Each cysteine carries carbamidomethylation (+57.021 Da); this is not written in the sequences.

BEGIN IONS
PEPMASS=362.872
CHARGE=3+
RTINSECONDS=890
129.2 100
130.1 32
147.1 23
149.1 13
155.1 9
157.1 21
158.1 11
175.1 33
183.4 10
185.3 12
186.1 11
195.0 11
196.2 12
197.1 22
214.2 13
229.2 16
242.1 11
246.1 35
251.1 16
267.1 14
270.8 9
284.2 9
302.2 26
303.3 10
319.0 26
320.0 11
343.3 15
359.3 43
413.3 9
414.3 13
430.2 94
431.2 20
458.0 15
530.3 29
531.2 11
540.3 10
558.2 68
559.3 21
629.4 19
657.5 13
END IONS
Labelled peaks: 175.1: y_1 +R, 246.1: y_2 +A, 359.3: y_3 +L, 430.2: y_4 +A, 214.2: b_2 +RG, 343.3: b_3 +E, 414.3: b_4 +A, 251.1: b_5^2 +S, 558.2: b_6 +G, 657.5: b_7 +V, 157.1: y_1-H2O, 229.2: y_2-NH3, 197.1: b_2-NH3, 270.8: b_6-H2O^2, 129.2: a_1, 431.2: y_4 M+1, 559.3: b_6 M+1
ID: RGEASGVALAR (prob. 0.99)
Theoretical neutral mass: 1085.5942 Da | Explained intensity: 62% | Order not shown by the fragments: R1-G2

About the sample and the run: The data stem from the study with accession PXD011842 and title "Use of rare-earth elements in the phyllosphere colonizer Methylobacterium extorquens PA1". The sample was taken from Methylorubrum extorquens PA1. The sample: strain: PA1; material: bacterial cells. Proteins were subjected to digestion with trypsin. Data were collected with HCD fragmentation on Orbitrap Fusion. Expect fragment mass errors of up to 0.5 m/z.